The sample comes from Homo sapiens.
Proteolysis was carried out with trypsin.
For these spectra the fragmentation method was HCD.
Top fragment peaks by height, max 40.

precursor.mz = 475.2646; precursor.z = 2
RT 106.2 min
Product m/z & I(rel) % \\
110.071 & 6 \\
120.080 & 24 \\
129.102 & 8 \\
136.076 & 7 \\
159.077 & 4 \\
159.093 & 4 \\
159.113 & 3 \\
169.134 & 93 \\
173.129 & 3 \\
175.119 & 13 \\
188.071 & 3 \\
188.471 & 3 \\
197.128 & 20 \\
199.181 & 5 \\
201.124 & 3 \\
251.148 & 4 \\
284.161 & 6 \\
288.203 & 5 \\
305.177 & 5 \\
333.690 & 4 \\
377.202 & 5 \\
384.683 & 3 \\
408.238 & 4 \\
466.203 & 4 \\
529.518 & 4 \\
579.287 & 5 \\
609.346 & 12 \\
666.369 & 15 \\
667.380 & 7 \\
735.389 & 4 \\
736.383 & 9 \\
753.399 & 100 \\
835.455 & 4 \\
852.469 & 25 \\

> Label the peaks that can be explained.
y1 +R (175.119); y2 +L (288.203); y5 +PSH (609.346); y5²⁺ (305.177); y6 +G (666.369); y6²⁺ (333.690); y7 +S (753.399); y7²⁺ (377.202); y8 +V (852.469); b2 +PV (197.128); b3 +S (284.161); y3-NH3 (408.238); y7-H2O (735.389); a2 (169.134); imm(H) (110.071)

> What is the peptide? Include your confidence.
PVSGPSHLR
Est. probability: 0.99

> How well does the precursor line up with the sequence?
The calculated m/z is 475.2643, so the error is +0.6 ppm.

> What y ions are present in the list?
y1, y2, y5, y6, y7 and y8.

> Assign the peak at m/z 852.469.
The peak at m/z 852.469 is assigned to y8, which represents the last 8 residues (VSGPSHLR), charge 1+.